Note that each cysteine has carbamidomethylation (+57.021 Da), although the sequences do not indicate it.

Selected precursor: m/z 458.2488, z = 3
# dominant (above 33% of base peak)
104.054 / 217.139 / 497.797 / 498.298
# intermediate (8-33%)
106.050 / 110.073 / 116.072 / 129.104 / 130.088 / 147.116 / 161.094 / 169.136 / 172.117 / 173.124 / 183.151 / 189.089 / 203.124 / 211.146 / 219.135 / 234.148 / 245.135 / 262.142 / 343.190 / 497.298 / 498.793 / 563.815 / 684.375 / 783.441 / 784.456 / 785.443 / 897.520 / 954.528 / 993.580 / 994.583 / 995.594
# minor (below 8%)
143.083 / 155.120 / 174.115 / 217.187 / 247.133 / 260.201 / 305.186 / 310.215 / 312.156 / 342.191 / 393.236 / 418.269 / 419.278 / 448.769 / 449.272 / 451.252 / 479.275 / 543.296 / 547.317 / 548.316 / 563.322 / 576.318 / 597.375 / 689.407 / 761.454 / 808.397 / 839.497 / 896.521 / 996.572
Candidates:
  STVMDEIHTVLK	probable
Modified residues: none; Chemical formula: C59H101N15O20S; Intensity explained: 21%; Stretches of unproven order: S1-T2, E6-I7, H8-V10
Assigned peaks: [(104.054, "M immonium"), (110.073, "H immonium"), (129.104, "y1-H2O"), (130.088, "y1-NH3"), (147.116, "y1"), (161.094, "a2"), (189.089, "b2"), (260.201, "y2"), (543.296, "y9 2+"), (597.375, "y5"), (839.497, "y7"), (954.528, "y8")]

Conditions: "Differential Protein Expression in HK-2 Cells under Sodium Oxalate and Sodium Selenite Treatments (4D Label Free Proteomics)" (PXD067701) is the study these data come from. Sample species: Homo sapiens. Experimental condition: strain: HK-2; material: cells. Peptides were generated by digestion with trypsin. Precursors were fragmented using HCD; instrument: Q Exactive.